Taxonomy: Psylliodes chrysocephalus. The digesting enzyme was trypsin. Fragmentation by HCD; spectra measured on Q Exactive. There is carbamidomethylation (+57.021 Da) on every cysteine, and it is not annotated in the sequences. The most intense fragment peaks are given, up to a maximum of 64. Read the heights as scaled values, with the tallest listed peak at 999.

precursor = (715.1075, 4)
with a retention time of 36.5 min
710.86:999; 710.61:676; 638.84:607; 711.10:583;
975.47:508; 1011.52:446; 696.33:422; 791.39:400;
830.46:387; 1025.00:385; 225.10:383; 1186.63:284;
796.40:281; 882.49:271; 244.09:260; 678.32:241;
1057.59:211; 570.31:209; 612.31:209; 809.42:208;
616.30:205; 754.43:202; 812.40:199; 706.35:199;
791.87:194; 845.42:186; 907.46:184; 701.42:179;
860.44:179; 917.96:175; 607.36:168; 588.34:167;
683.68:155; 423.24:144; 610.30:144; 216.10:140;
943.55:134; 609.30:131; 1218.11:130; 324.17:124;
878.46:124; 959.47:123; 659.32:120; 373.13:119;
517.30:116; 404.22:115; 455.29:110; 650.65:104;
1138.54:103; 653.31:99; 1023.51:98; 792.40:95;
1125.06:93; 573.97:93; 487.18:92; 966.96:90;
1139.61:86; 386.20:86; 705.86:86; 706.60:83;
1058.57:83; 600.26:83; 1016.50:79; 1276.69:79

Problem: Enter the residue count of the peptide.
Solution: It has 25 residues.

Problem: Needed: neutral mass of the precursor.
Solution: Taking the proton mass 1.00728 off the m/z and then multiplying by 4 gives 2856.401 Da.

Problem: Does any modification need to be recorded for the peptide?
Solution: Modifications to report: none.

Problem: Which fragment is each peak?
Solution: 607.36 [y5], 754.43 [y6 +F], 882.49 [y7 +Q], 1011.52 [y8 +E], 1139.61 [y9 +K], 570.31 [y9 2+], 1276.69 [y10 +H], 638.84 [y10 2+], 796.40 [y13 2+ +AED], 860.44 [y14 2+ +K], 573.97 [y14 3+], 917.96 [y15 2+ +D], 612.31 [y15 3+], 975.47 [y16 2+ +D], 650.65 [y16 3+], 1025.00 [y17 2+ +V], 683.68 [y17 3+], 1125.06 [y19 2+ +SI], 1218.11 [y21 2+ +GE], 812.40 [y21 3+], 845.42 [y22 3+ +V], 878.46 [y23 3+ +V], 907.46 [y24 3+ +S], 225.10 [b2 +HS], 324.17 [b3 +V], 423.24 [b4 +V], 609.30 [b6 +GE], 696.33 [b7 +S], 809.42 [b8 +I], 1023.51 [b10 +VD], 1138.54 [b11 +D], 791.39 [b15 2+], 616.30 [b17 3+ +HK], 659.32 [b18 3+ +E], 966.96 [y16-NH3 2+], 1016.50 [y17-NH3 2+], 678.32 [b7-H2O], 710.61 [parent-H2O 4+], 710.86 [parent-NH3 4+], 386.20 [internal KEQ], 711.10 [parent-NH3 4+ isotope]

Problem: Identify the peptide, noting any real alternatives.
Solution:
1) HSVVGESIVDDKAEDHKEQFTAFIR, probability 99%